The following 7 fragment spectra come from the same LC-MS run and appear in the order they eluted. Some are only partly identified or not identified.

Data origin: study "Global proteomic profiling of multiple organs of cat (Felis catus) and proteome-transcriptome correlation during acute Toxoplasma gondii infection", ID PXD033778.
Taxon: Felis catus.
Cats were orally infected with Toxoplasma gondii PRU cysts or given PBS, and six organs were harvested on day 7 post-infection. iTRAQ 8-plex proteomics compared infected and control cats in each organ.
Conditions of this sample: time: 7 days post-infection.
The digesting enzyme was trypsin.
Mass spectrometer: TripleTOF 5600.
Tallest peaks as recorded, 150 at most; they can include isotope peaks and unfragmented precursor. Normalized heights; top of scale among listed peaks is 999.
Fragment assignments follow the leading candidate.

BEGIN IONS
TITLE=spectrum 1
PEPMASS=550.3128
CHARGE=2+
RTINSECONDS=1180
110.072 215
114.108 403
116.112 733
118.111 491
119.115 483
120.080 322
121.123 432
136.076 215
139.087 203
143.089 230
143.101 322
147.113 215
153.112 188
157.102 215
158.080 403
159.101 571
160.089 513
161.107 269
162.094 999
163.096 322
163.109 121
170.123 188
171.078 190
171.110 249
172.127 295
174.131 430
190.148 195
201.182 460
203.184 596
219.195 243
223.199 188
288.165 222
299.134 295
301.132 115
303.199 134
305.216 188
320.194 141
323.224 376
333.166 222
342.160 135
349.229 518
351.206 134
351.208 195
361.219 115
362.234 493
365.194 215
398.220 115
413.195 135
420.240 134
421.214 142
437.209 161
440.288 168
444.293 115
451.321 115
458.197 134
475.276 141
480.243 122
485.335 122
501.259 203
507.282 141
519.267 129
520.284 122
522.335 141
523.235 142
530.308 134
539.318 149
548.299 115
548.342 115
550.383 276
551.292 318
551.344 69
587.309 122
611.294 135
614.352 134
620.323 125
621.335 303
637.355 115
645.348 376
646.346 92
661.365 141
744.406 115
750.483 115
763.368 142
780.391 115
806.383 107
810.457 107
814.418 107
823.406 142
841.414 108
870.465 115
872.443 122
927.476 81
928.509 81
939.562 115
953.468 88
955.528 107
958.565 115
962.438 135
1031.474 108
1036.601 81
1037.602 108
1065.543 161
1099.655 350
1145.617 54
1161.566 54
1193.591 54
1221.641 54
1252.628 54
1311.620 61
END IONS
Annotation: no assignments
Candidates, best first: unidentified
Observed mass: 1098.611 Da

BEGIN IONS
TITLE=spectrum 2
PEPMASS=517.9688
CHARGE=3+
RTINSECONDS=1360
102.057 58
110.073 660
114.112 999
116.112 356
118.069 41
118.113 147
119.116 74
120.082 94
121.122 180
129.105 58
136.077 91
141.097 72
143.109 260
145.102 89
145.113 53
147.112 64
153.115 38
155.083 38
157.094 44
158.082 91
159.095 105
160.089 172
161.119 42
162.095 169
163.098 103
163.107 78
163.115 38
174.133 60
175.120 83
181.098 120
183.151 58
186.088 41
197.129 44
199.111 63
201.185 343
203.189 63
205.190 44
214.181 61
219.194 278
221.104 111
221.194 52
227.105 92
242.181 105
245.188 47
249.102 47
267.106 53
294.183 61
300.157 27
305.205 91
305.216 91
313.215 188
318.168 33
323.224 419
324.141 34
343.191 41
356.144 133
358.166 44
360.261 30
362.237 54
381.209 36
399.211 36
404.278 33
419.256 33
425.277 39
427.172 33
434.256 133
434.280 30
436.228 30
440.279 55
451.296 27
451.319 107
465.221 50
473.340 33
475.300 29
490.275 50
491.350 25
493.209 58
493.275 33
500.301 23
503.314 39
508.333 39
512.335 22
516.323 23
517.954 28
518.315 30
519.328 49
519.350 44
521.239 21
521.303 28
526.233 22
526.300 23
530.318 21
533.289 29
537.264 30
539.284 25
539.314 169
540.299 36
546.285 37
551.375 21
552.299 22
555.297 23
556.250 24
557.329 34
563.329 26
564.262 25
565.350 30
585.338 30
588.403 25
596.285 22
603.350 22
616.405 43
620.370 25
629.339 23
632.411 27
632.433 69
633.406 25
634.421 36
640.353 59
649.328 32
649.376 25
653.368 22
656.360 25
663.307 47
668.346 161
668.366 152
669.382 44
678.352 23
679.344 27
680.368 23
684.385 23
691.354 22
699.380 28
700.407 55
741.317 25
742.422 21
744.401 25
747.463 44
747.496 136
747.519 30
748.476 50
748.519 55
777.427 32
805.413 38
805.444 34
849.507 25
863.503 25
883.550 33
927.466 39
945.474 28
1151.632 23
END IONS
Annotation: no assignments
Candidates, best first: not identified
Observed mass: 1550.885 Da

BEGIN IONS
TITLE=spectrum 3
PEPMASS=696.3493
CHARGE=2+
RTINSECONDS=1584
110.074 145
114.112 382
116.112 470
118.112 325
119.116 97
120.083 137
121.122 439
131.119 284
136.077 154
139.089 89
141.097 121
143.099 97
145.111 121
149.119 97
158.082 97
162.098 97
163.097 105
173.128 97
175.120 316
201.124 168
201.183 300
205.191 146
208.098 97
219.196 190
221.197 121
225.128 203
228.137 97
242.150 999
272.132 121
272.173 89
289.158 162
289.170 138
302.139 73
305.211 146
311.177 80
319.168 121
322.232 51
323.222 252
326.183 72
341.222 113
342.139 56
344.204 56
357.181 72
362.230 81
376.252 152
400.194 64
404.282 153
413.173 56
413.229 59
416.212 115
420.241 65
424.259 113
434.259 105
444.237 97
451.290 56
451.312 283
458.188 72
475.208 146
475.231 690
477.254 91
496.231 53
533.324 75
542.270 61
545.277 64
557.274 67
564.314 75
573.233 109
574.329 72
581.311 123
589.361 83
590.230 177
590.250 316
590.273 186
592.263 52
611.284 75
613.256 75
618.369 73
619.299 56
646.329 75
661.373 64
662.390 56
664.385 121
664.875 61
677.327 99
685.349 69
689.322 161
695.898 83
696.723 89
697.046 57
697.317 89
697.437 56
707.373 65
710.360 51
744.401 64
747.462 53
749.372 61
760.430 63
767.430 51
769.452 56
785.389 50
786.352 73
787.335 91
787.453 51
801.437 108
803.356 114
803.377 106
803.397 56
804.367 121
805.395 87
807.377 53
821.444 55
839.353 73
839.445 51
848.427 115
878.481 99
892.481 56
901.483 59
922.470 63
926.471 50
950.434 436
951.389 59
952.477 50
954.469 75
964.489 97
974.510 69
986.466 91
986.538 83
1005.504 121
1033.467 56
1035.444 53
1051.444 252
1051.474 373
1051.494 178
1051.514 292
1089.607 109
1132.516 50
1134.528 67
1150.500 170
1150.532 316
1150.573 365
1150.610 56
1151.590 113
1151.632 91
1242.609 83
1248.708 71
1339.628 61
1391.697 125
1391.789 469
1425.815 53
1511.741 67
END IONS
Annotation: no assignments
Candidates, best first: unassigned
Observed mass: 1390.684 Da

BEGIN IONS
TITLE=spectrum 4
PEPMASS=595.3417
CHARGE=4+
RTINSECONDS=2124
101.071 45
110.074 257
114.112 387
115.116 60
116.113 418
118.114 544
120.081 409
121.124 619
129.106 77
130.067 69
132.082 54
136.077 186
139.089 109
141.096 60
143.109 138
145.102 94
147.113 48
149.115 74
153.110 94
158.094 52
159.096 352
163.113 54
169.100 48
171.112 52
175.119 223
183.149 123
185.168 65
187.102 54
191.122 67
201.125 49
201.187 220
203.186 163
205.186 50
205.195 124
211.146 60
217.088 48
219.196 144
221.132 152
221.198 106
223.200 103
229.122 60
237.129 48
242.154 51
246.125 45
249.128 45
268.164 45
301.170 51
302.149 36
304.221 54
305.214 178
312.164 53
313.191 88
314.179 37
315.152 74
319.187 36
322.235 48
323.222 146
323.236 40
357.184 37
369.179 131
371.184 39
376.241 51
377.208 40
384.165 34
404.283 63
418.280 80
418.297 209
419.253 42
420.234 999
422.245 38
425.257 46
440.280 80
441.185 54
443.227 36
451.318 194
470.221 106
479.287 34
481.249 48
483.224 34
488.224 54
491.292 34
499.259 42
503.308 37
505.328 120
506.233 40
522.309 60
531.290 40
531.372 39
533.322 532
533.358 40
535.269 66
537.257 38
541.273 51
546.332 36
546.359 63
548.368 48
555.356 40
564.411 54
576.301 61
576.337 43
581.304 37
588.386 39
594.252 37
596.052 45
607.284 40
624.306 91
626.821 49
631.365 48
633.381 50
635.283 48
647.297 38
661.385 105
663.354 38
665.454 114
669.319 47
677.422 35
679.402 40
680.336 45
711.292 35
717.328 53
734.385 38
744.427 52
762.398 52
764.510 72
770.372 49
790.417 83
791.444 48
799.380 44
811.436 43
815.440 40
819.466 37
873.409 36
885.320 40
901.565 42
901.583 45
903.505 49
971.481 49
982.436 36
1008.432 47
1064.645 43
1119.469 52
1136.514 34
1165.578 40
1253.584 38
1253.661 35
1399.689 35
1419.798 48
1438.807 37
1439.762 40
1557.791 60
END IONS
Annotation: 101.071 -> immonium Q | 110.074 -> immonium H | 114.112 -> tag reporter | 115.116 -> tag reporter | 116.113 -> tag reporter | 118.114 -> tag reporter | 136.077 -> immonium Y | 268.164 -> internal-PIG | 305.214 -> tag ion | 420.234 -> b1 | 451.318 -> y1 | 505.328 -> a2 | 533.322 -> b2 | 564.411 -> y2 | 665.454 -> y3 | 764.510 -> y4 | 901.583 -> y5 | 1064.645 -> y6
Candidates, best first:
1. [+304.2054]-DIPIGSWQLYHVTLK[+304.2054] [high]
Protein: Meprin A subunit (MEP1B, A0ABI7XUW3); Position in protein: 381-395; Observed mass: 2377.338 Da

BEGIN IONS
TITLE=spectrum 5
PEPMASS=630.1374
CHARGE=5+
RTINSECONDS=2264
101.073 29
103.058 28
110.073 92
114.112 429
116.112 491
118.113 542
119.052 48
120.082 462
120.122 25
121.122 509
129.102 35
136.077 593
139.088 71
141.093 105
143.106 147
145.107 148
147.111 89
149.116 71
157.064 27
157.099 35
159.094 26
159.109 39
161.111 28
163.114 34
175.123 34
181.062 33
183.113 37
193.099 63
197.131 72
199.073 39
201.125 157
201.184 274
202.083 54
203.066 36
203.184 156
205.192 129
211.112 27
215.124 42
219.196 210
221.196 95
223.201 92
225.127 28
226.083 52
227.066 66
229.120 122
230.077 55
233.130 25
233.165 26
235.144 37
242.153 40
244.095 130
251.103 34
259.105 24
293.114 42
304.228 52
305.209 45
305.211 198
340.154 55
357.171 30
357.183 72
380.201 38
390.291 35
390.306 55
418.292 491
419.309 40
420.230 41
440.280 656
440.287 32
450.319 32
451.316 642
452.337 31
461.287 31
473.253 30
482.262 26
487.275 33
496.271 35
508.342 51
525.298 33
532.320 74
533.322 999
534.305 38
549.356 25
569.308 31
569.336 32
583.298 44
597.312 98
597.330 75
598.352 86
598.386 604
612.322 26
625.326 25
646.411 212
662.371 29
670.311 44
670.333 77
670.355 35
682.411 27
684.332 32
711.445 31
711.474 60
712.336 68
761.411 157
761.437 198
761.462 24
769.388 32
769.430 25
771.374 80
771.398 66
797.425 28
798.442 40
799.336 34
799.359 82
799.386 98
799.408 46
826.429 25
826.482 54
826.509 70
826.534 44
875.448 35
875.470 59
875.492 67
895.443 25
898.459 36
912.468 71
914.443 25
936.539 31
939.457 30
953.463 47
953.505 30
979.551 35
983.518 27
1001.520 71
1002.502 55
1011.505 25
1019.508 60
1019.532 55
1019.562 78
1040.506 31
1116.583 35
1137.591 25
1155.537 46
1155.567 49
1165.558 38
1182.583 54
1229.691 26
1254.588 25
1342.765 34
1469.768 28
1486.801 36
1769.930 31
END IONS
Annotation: no assignments
Candidates, best first: no peptide assigned
Observed mass: 3145.651 Da

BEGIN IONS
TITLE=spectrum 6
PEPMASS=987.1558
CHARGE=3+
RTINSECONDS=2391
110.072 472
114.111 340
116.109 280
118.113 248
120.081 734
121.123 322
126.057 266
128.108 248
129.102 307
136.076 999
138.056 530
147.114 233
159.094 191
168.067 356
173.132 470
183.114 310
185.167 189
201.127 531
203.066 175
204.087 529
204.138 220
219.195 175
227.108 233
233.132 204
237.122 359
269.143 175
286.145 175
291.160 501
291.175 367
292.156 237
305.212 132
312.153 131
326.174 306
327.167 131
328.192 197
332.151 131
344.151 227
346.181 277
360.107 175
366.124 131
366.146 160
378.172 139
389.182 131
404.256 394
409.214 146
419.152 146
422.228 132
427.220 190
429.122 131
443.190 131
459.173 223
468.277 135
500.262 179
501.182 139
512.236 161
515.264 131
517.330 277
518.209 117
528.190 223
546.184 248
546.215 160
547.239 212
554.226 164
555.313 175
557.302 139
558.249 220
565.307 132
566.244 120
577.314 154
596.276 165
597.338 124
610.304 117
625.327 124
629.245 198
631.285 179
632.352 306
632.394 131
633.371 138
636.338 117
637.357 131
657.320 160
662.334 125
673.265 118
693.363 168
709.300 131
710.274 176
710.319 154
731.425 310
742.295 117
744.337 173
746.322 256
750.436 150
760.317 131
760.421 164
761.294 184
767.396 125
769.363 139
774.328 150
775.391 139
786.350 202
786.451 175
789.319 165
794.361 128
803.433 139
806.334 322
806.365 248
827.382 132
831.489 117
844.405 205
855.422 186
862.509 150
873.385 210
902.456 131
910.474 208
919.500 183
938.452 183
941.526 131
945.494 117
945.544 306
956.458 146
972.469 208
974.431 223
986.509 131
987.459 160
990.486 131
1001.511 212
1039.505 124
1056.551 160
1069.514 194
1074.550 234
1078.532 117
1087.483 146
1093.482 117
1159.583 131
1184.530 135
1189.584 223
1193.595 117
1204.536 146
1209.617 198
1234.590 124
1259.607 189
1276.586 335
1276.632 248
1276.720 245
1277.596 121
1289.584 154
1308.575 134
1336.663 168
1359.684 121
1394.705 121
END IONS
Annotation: no assignments
Candidates, best first: unidentified
Observed mass: 2958.446 Da

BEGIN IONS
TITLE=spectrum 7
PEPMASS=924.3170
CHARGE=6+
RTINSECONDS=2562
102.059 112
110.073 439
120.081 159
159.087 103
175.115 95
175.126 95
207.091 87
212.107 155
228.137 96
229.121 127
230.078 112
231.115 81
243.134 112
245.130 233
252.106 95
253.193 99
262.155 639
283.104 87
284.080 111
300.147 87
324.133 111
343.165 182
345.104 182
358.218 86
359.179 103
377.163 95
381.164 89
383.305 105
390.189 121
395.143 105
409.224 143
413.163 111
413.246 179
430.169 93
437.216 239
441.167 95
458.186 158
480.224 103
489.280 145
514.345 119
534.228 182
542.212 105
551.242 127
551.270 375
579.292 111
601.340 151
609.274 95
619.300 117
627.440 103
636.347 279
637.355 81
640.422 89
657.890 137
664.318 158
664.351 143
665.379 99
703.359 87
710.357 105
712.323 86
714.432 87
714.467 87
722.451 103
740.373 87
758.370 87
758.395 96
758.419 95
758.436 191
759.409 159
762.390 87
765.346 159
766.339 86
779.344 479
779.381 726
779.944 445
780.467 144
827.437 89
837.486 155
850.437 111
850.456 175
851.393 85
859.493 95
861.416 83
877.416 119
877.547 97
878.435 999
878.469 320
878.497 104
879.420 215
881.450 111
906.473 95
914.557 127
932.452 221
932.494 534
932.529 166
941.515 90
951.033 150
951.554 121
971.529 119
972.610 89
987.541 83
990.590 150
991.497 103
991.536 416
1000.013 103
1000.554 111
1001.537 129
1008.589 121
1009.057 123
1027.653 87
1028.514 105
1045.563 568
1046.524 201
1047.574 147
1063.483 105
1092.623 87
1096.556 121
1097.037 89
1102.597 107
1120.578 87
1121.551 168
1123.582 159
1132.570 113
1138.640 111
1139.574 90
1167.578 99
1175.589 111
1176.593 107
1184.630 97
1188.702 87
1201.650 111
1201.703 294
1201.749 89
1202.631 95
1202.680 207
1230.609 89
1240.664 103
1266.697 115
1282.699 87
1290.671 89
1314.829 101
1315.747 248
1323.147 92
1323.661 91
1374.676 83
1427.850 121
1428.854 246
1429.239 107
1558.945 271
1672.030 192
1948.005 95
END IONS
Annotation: no assignments
Candidates, best first: unknown
Observed mass: 5539.858 Da